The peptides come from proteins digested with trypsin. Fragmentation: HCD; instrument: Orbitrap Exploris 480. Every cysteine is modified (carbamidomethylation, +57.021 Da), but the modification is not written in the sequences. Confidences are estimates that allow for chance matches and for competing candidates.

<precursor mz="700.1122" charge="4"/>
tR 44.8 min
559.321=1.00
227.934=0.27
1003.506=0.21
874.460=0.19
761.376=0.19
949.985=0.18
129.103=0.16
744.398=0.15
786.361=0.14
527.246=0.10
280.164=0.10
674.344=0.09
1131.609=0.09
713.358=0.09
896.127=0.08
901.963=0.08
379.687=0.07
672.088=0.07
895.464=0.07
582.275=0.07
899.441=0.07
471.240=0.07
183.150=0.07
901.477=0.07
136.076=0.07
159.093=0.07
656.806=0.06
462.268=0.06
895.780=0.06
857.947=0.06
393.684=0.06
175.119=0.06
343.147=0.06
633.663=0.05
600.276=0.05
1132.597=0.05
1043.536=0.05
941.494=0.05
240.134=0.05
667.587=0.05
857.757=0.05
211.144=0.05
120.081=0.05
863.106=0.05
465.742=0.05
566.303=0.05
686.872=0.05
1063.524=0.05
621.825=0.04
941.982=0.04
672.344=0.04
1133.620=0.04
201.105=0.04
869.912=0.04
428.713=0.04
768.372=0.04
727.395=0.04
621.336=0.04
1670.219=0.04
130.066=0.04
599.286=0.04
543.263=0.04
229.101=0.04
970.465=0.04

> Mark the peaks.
{"175.119": "y(1) +R", "462.268": "y(4) +SSI", "559.321": "y(5) +P", "280.164": "y(5)++", "674.344": "y(6) +D", "761.376": "y(7) +S", "874.460": "y(8) +L", "1003.506": "y(9) +E", "1131.609": "y(10) +K", "566.303": "y(10)++", "686.872": "y(12)++ +LQ", "744.398": "y(13)++ +D", "857.947": "y(15)++ +NL", "901.477": "y(16)++ +S", "949.985": "y(17)++ +P", "633.663": "y(17)+++", "863.106": "y(22)+++", "895.464": "y(23)+++ +P", "211.144": "b(2) +LP", "713.358": "b(6)", "899.441": "b(7) +W", "599.286": "b(10)++ +PSN", "621.336": "y(11)-H2O++", "621.825": "y(11)-NH3++", "941.494": "y(17)-NH3++", "183.150": "a(2)", "201.105": "PM-CO internal", "229.101": "PM internal", "471.240": "PMNK internal", "527.246": "PSNLD internal", "600.276": "PMNKE internal", "786.361": "PMNKEW internal", "159.093": "Imm-W"}

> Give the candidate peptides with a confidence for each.
LPMNKEWPSNLDLQKELSDPSSIR
ID confidence: very high, 99%
Other contenders: nothing close

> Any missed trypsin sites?
2, namely after K5 and K15.